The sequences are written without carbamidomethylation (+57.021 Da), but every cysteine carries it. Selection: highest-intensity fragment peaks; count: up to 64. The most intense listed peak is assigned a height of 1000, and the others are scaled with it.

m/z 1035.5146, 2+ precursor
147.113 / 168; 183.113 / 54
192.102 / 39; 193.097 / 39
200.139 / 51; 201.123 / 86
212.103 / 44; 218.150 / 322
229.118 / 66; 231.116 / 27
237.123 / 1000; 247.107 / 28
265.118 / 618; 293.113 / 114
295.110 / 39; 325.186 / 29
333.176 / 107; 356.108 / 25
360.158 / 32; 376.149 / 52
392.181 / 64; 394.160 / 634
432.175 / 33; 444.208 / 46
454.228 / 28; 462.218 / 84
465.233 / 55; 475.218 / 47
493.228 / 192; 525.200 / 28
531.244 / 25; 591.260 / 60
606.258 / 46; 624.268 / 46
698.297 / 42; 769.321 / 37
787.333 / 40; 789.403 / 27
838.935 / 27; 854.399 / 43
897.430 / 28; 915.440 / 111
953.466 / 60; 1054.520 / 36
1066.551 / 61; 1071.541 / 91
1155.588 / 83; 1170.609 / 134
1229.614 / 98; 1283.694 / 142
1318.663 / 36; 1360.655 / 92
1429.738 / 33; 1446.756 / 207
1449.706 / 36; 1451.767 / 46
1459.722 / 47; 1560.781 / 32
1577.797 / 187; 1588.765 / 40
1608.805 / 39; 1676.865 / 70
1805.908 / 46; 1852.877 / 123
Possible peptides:
1. TYEVMYIVRPNIEEDAK	0.99
Theoretical neutral mass: 2069.0139 Da | Error: +0.3 ppm | Source protein: Small ribosomal subunit protein bS6 (rpsF, P66595) | Protein positions: 3-19 | Organism: Staphylococcus aureus | Order not shown by the fragments: T1-Y2, P10-I12
Ion assignments: 147.113 = y1, 218.150 = y2, 333.176 = y3, 462.218 = y4, 591.260 = y5, 915.440 = y8, 1071.541 = y9, 1170.609 = y10, 1283.694 = y11, 1446.756 = y12, 1577.797 = y13, 789.403 = y13 2+, 1676.865 = y14, 838.935 = y14 2+, 1805.908 = y15, 265.118 = b2, 394.160 = b3, 493.228 = b4, 624.268 = b5, 787.333 = b6, 1155.588 = b9, 1608.805 = b13, 1852.877 = b15, 200.139 = y2-H2O, 201.123 = y2-NH3, 444.208 = y4-H2O, 897.430 = y8-H2O, 1054.520 = y9-NH3, 1429.738 = y12-NH3, 1560.781 = y13-NH3, 247.107 = b2-H2O, 376.149 = b3-H2O, 475.218 = b4-H2O, 606.258 = b5-H2O, 769.321 = b6-H2O, 237.123 = a2, 465.233 = a4, 212.103 = internal PN, 229.118 = internal EV, 231.116 = internal VM, 293.113 = internal YE, 295.110 = internal MY, 325.186 = internal PNI, 360.158 = internal EVM, 392.181 = internal YEV, 454.228 = internal PNIE, 698.297 = internal PNIEED

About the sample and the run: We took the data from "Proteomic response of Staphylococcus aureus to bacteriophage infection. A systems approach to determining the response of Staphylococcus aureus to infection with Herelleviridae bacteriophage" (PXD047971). The material is from Staphylococcus aureus. Experimental condition: strain: SA191REV (sequence type 239); material: cells; medium: LB. Digestion was done with trypsin. Run on Q Exactive HF.